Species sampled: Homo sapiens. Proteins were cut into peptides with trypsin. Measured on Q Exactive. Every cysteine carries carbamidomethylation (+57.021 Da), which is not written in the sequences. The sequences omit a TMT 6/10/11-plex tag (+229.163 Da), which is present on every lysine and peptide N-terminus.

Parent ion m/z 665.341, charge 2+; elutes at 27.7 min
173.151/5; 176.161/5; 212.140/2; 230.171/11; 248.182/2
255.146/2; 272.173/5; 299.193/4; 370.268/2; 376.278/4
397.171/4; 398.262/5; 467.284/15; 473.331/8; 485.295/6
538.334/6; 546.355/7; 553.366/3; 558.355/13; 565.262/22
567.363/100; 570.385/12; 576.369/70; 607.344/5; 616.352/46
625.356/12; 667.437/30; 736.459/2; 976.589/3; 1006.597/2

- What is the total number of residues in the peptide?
  Number of residues: 7.

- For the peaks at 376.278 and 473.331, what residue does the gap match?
  The separation is 97.053, consistent with proline (P) at residue mass 97.053.

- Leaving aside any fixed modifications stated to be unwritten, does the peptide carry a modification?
  Yes, it is modified: phosphorylation on S1 and phosphorylation on S3.

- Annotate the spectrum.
  376.278 → y_1
473.331 → y_2
570.385 → y_3
667.437 → y_4
397.171 → b_1
736.459 → y_5-H3PO4
398.262 → b_2-H3PO4
565.262 → b_3-H3PO4
616.352 → prec-H3PO4++
230.171 → tag ion

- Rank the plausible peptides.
  1) S(+79.97)VS(+79.97)PPPK (prob. 99%)

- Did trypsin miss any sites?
  Zero missed sites.

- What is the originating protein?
  Serine/arginine-rich splicing factor 6 (SRSF6, Q13247), residues 314 to 320.